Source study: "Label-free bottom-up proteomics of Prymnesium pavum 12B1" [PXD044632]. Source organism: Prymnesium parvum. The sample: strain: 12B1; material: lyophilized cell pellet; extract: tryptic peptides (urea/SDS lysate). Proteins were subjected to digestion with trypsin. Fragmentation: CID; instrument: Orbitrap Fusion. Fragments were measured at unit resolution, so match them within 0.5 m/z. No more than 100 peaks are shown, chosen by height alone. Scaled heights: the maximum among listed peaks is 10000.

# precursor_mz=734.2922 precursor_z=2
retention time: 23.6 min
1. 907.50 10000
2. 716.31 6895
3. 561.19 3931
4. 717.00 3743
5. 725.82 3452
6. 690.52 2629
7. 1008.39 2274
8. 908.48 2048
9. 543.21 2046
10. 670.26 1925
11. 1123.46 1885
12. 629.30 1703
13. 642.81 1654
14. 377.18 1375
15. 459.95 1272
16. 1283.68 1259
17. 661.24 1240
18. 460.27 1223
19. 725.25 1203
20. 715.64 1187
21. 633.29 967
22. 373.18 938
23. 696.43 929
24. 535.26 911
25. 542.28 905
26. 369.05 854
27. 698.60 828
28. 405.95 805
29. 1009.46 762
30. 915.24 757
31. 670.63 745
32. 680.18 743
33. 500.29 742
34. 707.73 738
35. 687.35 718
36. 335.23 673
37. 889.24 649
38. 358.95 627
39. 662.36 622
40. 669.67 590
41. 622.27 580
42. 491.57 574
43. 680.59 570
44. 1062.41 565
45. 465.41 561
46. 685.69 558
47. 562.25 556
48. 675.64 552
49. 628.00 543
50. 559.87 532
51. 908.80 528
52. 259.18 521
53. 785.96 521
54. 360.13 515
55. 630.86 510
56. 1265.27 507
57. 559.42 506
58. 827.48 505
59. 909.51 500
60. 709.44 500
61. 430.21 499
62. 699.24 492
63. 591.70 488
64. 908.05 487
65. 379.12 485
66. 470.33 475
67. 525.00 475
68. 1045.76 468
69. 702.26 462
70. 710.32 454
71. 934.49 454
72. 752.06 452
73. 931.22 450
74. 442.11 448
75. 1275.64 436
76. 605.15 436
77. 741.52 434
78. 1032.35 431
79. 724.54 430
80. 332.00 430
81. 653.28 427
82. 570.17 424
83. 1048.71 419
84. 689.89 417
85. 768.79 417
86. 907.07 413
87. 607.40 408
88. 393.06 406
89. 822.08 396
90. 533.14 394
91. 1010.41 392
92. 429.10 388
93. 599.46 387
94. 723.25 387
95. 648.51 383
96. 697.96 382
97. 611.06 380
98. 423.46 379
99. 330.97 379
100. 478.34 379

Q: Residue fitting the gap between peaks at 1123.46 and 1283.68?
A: Spacing 160.22 -> cysteine (C) with carbamidomethylation, residue mass 160.03.

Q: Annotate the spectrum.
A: y2 = 335.23 | y4 = 535.26 | y5 = 622.27 | y6 = 709.44 | y8 = 907.50 | y9 = 1008.39 | y10 = 1123.46 | y11 = 1283.68 | b4 = 459.95 | b5 = 561.19 | b10 = 1062.41 | y11-H2O++ = 633.29 | b4-H2O = 442.11 | b5-H2O = 543.21 | a5 = 533.14 | y7++ or y3 = 405.95 | precursor-H2O++ = 725.25 | y9 isotope = 1009.46

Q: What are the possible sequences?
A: SPC[+57.0215]DTPTSSEAC[+57.0215]R
Probability: 99%
Other possibilities: none

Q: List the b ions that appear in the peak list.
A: b4, b5 and b10.

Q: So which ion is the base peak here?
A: The signal at m/z 907.50 corresponds to y8, namely the last 8 residues (PTSSEACR), charge 1+.

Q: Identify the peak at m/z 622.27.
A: The peak at m/z 622.27 belongs to y5, i.e. the last 5 residues (SEACR), charge 1+.

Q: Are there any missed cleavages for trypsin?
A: No site was missed.